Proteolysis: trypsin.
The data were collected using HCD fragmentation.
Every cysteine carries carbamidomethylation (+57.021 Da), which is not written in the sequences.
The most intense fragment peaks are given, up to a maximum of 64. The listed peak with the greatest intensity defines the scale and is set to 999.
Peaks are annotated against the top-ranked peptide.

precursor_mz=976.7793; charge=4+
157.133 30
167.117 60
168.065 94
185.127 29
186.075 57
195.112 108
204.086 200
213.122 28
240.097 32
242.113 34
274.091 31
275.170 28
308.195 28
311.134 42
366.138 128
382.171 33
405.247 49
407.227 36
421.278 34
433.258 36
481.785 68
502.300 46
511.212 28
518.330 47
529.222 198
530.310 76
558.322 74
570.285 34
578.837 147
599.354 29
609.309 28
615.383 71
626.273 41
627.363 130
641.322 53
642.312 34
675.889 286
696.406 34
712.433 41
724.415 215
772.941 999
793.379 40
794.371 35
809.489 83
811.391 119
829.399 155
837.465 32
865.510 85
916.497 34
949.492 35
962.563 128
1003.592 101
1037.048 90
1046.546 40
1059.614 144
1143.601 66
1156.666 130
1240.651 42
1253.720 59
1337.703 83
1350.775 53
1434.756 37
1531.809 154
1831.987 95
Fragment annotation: 275.170 is y3 +GAK | 558.322 is y6 +PSV | 865.510 is y9 +PPL | 433.258 is y9++ | 962.563 is y10 +P | 481.785 is y10++ | 1059.614 is y11 +P | 530.310 is y11++ | 1156.666 is y12 +P | 578.837 is y12++ | 1253.720 is y13 +P | 627.363 is y13++ | 1350.775 is y14 +P | 675.889 is y14++ | 724.415 is y15++ +P | 772.941 is y16++ +P | 837.465 is y17++ +E | 916.497 is y19++ +SA | 1037.048 is y22++ +PGS | 185.127 is b2 +AL | 570.285 is b5 +EQQ | 641.322 is b6 +A | 829.399 is b8 +ST | 1831.987 is b18 | 167.117 is b2-H2O | 811.391 is b8-H2O | 157.133 is a2 | 195.112 is int PP | 242.113 is int PGS | 308.195 is int PPL | 405.247 is int PPPL | 421.278 is int PPLL | 502.300 is int PPPPL | 518.330 is int PPPLL | 529.222 is int PGSSAE | 599.354 is int PPPPPL | 615.383 is int PPPPLL
Match: ALEQQASTPPPPPPPPLLPGSSAEPPPPPPPPPLPSVGAK
ID confidence: 90%
Mods: none
Theoretical neutral mass: 3903.0822 Da
Share of listed intensity explained: 72%
Backbone bonds with an ion: 17 of 39
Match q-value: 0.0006
Precursor neutral mass: 3903.088 Da
Residues whose order the peaks leave open: A1-L2, E3-Q5, S7-T8, P9-L18, P19-S21, S22-A23, P32-L34, P35-V37, G38-K40